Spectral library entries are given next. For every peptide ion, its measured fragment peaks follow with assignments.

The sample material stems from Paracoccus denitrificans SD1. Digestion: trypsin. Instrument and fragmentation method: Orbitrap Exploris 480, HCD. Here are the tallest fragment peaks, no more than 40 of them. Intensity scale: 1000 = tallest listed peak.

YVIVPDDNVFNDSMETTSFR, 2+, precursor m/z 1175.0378
[
mz:175.118 int:54 y1
mz:185.164 int:81 int VI-28
mz:208.315 int:47
mz:208.426 int:46
mz:213.160 int:53 int VI
mz:235.144 int:235 a2
mz:263.139 int:920 b2
mz:328.114 int:37 int PDD
mz:331.201 int:74
mz:376.223 int:724 b3
mz:409.218 int:35 y3
mz:442.156 int:69 int PDDN
mz:447.296 int:52 a4
mz:475.290 int:64 b4
mz:510.269 int:48 y4
mz:513.232 int:59
mz:524.200 int:46
mz:541.225 int:86 int PDDNV
mz:611.317 int:72 y5
mz:740.355 int:42 y6
mz:871.399 int:36 y7
mz:928.887 int:28 y16-18^2
mz:929.382 int:48 y16-17^2
mz:937.894 int:273 y16^2
mz:958.431 int:177 y8
mz:987.422 int:49 y17^2
mz:1073.459 int:71 y9
mz:1187.499 int:134 y10
mz:1334.568 int:287 y11
mz:1341.688 int:29
mz:1342.681 int:29
mz:1433.641 int:56 y12
mz:1547.683 int:89 y13
mz:1662.692 int:80 y14
mz:1777.734 int:45 y15
mz:1856.798 int:35 y16-18
mz:1857.763 int:90 y16-17
mz:1874.788 int:1000 y16
mz:1973.876 int:72 y17
mz:1974.856 int:73
]
Confidence: almost certain

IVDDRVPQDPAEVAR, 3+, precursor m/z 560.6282
[
mz:120.081 int:40
mz:143.118 int:76 int VA-28
mz:171.113 int:83 int VA
mz:175.119 int:162 y1
mz:185.165 int:598 a2
mz:201.123 int:82
mz:213.160 int:146 b2
mz:228.134 int:53
mz:262.151 int:56
mz:263.139 int:304
mz:299.171 int:74
mz:300.158 int:53 b5^2
mz:321.682 int:130 y6^2
mz:341.145 int:56 int PQD
mz:345.224 int:84 y3
mz:474.269 int:92 y4
mz:491.754 int:50 y9^2
mz:543.290 int:135
mz:545.305 int:96 y5
mz:596.317 int:39
mz:599.317 int:56 b5
mz:619.337 int:95 y11^2
mz:642.356 int:722 y6
mz:652.306 int:53
mz:676.849 int:308 y12^2
mz:698.385 int:58 b6
mz:709.366 int:47
mz:711.339 int:125
mz:725.361 int:44 y13-18^2
mz:725.856 int:53 y13-17^2
mz:734.362 int:1000 y13^2
mz:757.384 int:54 y7
mz:775.386 int:42 y14-17^2
mz:783.896 int:389 y14^2
mz:826.367 int:329
mz:892.493 int:40
mz:893.487 int:55
mz:925.438 int:123
mz:982.491 int:83 y9
mz:1038.518 int:95 b9
]
Confidence: almost certain